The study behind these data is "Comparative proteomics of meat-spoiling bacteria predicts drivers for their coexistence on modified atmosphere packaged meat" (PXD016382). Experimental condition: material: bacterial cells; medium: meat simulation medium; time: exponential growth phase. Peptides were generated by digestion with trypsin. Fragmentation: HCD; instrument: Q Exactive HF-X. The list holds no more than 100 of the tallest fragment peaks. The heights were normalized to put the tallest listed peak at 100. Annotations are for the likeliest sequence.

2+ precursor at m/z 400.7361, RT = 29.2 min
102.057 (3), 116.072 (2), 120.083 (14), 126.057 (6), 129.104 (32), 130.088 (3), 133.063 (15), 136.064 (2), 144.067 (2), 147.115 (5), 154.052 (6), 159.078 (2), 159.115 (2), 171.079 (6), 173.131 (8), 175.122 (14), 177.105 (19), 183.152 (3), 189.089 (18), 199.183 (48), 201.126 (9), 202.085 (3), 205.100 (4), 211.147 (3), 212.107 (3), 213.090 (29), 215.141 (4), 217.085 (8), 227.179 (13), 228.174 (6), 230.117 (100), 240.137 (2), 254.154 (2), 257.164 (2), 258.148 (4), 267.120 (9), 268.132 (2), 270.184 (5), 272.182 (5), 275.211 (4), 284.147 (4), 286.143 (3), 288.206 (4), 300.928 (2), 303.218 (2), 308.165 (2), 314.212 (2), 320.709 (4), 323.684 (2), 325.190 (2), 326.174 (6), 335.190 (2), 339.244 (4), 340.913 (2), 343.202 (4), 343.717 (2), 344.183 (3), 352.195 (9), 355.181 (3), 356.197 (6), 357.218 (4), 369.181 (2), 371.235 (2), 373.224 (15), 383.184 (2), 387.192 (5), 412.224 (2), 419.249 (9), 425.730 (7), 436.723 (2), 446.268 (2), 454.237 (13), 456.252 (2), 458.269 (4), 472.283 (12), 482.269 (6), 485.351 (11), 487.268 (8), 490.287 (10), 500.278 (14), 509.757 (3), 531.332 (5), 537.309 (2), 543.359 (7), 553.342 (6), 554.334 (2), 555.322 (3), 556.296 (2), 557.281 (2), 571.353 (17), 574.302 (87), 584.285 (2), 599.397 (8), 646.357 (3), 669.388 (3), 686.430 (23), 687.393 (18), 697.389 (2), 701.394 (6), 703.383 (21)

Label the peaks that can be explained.
133.06 [y1 +N] | 230.12 [y2 +P] | 343.20 [y3 +L] | 701.39 [y6 +KET] | 228.17 [b2 +VK] | 357.22 [b3 +E] | 458.27 [b4 +T] | 571.35 [b5 +L] | 212.11 [y2-H2O] | 213.09 [y2-NH3] | 325.19 [y3-H2O] | 326.17 [y3-NH3] | 211.15 [b2-NH3] | 553.34 [b5-H2O] | 543.36 [a5] | 472.28 [KETL internal] | 102.06 [Imm-E]

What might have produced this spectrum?
#1 VKETLPN (confident, 99%)

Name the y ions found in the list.
y1, y2, y3 and y6.

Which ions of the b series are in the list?
b2, b3, b4 and b5.